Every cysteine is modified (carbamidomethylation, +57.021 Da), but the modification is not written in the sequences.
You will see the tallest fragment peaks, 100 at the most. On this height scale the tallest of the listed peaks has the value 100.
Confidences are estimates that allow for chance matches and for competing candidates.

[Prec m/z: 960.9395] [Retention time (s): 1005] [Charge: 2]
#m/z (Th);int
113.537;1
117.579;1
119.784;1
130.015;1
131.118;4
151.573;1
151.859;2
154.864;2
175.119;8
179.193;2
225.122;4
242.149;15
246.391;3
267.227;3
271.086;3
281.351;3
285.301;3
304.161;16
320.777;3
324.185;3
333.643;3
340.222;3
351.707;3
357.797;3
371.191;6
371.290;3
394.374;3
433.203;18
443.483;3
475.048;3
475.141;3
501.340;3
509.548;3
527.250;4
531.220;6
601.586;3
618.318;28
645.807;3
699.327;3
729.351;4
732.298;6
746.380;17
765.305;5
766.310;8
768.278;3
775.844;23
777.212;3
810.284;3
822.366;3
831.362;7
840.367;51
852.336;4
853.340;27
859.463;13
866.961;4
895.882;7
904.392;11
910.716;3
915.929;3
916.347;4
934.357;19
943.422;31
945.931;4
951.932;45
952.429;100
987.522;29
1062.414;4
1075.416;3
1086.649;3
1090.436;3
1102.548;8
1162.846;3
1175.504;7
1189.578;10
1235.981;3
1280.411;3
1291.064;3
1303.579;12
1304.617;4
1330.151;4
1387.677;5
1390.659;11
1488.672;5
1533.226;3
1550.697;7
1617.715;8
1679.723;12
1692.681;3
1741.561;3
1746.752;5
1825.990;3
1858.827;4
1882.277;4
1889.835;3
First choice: LQECSNSDQLQGKEER (99%)
Explained intensity: 67% | Bonds covered: 13 of 15 | Order not shown by the fragments: S5-N6, G12-K13
Annotated peaks:
| m/z | ion |
|---|---|
| 175.119 | y1 |
| 304.161 | y2 |
| 433.203 | y3 |
| 618.318 | y5 |
| 746.380 | y6 |
| 859.463 | y7 |
| 987.522 | y8 |
| 1102.548 | y9 |
| 1189.578 | y10 |
| 1390.659 | y12 |
| 1550.697 | y13 |
| 775.844 | y13^2+ |
| 1679.723 | y14 |
| 840.367 | y14^2+ |
| 904.392 | y15^2+ |
| 242.149 | b2 |
| 371.191 | b3 |
| 531.220 | b4 |
| 732.298 | b6 |
| 934.357 | b8 |
| 1062.414 | b9 |
| 1175.504 | b10 |
| 1488.672 | b13 |
| 1617.715 | b14 |
| 1746.752 | b15 |
| 729.351 | y6-NH3 |
| 831.362 | y14-H2O^2+ |
| 895.882 | y15-NH3^2+ |
| 225.122 | b2-NH3 |
| 916.347 | b8-H2O |
| 951.932 | prec-H2O^2+ |
| 952.429 | prec-NH3^2+ |

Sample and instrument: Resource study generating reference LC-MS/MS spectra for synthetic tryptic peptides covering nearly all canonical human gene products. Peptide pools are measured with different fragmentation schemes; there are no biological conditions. Sample conditions: run type: standard. Fragmentation: HCD. Origin: chemical peptide synthesis.